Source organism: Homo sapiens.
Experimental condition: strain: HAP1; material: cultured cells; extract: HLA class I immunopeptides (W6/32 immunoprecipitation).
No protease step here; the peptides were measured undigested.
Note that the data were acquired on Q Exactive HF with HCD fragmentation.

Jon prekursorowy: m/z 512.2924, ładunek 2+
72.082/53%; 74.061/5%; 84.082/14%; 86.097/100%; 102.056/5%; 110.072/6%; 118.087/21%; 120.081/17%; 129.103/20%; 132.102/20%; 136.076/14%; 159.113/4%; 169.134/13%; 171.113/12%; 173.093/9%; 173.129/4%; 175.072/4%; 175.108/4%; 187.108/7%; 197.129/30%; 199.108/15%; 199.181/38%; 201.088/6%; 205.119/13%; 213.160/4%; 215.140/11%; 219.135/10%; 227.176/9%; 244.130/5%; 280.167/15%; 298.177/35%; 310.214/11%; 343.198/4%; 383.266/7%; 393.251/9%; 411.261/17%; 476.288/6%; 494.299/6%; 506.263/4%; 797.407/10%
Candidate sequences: {"LLDKVYSSV": 0.90}
PTMs: none | Theoretical neutral mass: 1022.5648 Da | Precursor mass error: +5.3 ppm | Backbone bonds with an ion: 3 of 8 | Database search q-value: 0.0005 | From protein: Vacuolar fusion protein CCZ1 homolog (CCZ1, P86791) | Protein positions: 129-137
What each peak is:
72.082/53% Imm-V; 74.061/5% ?; 84.082/14% Imm-K-NH3; 86.097/100% Imm-L/I; 102.056/5% ?; 110.072/6% ?; 118.087/21% y1; 120.081/17% ?; 129.103/20% ?; 132.102/20% ?; 136.076/14% Imm-Y; 159.113/4% ?; 169.134/13% ?; 171.113/12% ?; 173.093/9% ?; 173.129/4% ?; 175.072/4% internal SS; 175.108/4% ?; 187.108/7% y2-H2O; 197.129/30% ?; 199.108/15% ?; 199.181/38% a2; 201.088/6% ?; 205.119/13% y2; 213.160/4% ?; 215.140/11% ?; 219.135/10% ?; 227.176/9% b2; 244.130/5% internal DK; 280.167/15% ?; 298.177/35% ?; 310.214/11% ?; 343.198/4% internal DKV; 383.266/7% ?; 393.251/9% ?; 411.261/17% ?; 476.288/6% ?; 494.299/6% ?; 506.263/4% internal DKVY; 797.407/10% y7